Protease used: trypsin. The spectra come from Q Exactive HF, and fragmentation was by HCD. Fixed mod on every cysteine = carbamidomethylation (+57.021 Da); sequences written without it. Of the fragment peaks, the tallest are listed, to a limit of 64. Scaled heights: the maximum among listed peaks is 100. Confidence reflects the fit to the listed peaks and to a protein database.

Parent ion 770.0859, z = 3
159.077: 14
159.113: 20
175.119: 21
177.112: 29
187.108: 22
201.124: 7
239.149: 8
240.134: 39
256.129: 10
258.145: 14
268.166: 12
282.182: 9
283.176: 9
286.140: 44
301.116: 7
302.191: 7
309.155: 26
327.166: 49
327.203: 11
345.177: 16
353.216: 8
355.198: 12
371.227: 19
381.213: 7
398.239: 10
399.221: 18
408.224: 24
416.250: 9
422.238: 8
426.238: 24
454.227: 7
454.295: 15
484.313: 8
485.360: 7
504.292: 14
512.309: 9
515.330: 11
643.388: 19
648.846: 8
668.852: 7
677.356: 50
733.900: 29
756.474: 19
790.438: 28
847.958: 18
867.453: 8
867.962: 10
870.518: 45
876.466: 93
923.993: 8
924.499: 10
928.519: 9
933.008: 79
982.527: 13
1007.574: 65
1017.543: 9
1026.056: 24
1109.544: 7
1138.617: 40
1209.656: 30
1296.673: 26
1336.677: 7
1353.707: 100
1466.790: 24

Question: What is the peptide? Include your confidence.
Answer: ASVSVLGDLLGSAMHNIQNLLR (prob. 99%)

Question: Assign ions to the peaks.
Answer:
175.119: y1
515.330: y4
643.388: y5
756.474: y6
870.518: y7
1007.574: y8
504.292: y8^2
1138.617: y9
1209.656: y10
1296.673: y11
648.846: y11^2
1353.707: y12
677.356: y12^2
1466.790: y13
733.900: y13^2
790.438: y14^2
847.958: y15^2
876.466: y16^2
933.008: y17^2
1026.056: y19^2
159.077: b2
258.145: b3
345.177: b4
1336.677: y12-NH3
867.453: y16-H2O^2
924.499: y17-NH3^2
1017.543: y19-NH3^2
240.134: b3-H2O
327.166: b4-H2O
426.238: b5-H2O
159.113: int SV-CO
187.108: int SV
286.140: int LGD
371.227: int LLGS
399.221: int LGDL
867.962: y16-H2O^2+i

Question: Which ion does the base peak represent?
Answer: The peak at m/z 1353.707 comes from y12, that is, the last 12 residues (GSAMHNIQNLLR), charge 1+.

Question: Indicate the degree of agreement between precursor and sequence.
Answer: Theoretical m/z = 770.0862, thus error = -0.4 ppm.

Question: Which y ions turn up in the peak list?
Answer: y1, y4, y5, y6, y7, y8, y9, y10, y11, y12, y13, y14, y15, y16, y17 and y19.